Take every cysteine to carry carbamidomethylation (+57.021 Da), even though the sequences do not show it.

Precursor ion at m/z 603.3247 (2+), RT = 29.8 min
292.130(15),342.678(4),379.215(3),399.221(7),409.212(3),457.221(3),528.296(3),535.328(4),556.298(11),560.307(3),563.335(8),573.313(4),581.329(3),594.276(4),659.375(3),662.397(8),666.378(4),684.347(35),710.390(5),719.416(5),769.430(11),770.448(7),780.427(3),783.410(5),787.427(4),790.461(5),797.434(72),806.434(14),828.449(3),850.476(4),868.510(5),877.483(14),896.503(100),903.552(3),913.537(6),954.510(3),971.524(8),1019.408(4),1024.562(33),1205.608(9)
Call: SFALHQIVQY
Match confidence: confident, 99%
Calculated mass: 1204.6241 Da
Backbone bonds with an ion: 4 of 9
Cleavage: one end was not made by the enzyme
Identified fragments:
292.130(15) "y2-H2O",342.678(4) "b6^2",379.215(3) "unknown",399.221(7) "b7^2",409.212(3) "y3",457.221(3) "unknown",528.296(3) "unknown",535.328(4) "unknown",556.298(11) "unknown",560.307(3) "unknown",563.335(8) "unknown",573.313(4) "unknown",581.329(3) "unknown",594.276(4) "unknown",659.375(3) "unknown",662.397(8) "unknown",666.378(4) "unknown",684.347(35) "b6",710.390(5) "unknown",719.416(5) "unknown",769.430(11) "unknown",770.448(7) "unknown",780.427(3) "unknown",783.410(5) "unknown",787.427(4) "unknown",790.461(5) "unknown",797.434(72) "b7",806.434(14) "unknown",828.449(3) "unknown",850.476(4) "unknown",868.510(5) "a8",877.483(14) "unknown",896.503(100) "b8",903.552(3) "unknown",913.537(6) "unknown",954.510(3) "y8-NH3",971.524(8) "unknown",1019.408(4) "unknown",1024.562(33) "b9",1205.608(9) "unknown"

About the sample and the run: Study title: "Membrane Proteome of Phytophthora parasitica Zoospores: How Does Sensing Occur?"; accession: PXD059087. The biological source of the sample is Phytophthora nicotianae. Sample details: material: zoospore flagella membrane fraction; time: zoospore stage; medium: V8 liquid medium, then 2% water agar for 7 days, zoospores released in water; extract: membrane-enriched (Mem-PER), SDS-PAGE gel band in-gel tryptic digest. The proteins were cleaved with trypsin. Note that the instrument was timsTOF Pro.